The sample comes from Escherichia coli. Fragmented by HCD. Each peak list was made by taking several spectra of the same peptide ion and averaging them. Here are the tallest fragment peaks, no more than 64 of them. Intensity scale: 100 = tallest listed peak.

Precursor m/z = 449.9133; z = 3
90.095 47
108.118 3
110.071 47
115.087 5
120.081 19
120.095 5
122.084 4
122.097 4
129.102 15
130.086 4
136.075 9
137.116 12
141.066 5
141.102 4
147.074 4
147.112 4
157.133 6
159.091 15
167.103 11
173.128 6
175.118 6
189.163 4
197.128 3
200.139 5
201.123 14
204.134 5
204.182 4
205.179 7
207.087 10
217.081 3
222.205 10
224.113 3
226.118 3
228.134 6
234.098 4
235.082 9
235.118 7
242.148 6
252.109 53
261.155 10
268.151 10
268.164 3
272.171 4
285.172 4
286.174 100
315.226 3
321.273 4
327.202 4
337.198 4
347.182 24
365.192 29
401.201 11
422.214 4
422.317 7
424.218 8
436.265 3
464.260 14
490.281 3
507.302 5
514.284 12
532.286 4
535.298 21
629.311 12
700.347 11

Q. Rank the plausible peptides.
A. HNIVAIADIDTR[+10.0083] (99%)

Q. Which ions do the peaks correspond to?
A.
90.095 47 ?
108.118 3 ?
110.071 47 imm. H
115.087 5 ?
120.081 19 ?
120.095 5 ?
122.084 4 ?
122.097 4 ?
129.102 15 ?
130.086 4 ?
136.075 9 ?
137.116 12 ?
141.066 5 ?
141.102 4 ?
147.074 4 ?
147.112 4 ?
157.133 6 ?
159.091 15 ?
167.103 11 ?
173.128 6 ?
175.118 6 ?
189.163 4 ?
197.128 3 ?
200.139 5 internal NI-CO
201.123 14 ?
204.134 5 ?
204.182 4 ?
205.179 7 ?
207.087 10 ?
217.081 3 internal DT
222.205 10 ?
224.113 3 a2
226.118 3 ?
228.134 6 internal NI
234.098 4 b2-H2O
235.082 9 b2-NH3
235.118 7 ?
242.148 6 ?
252.109 53 b2
261.155 10 ?
268.151 10 b5 2+
268.164 3 y2-H2O
272.171 4 ?
285.172 4 ?
286.174 100 y2
315.226 3 ?
321.273 4 ?
327.202 4 internal NIV
337.198 4 a3
347.182 24 b3-H2O
365.192 29 b3
401.201 11 y3
422.214 4 ?
422.317 7 ?
424.218 8 ?
436.265 3 a4
464.260 14 b4
490.281 3 ?
507.302 5 a5
514.284 12 y4
532.286 4 ?
535.298 21 b5
629.311 12 y5
700.347 11 y6

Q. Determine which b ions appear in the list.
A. b2, b3, b4 and b5.

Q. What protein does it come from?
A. Carbamoyl phosphate synthase small chain (carA, P0A6F1), residues 105 to 116.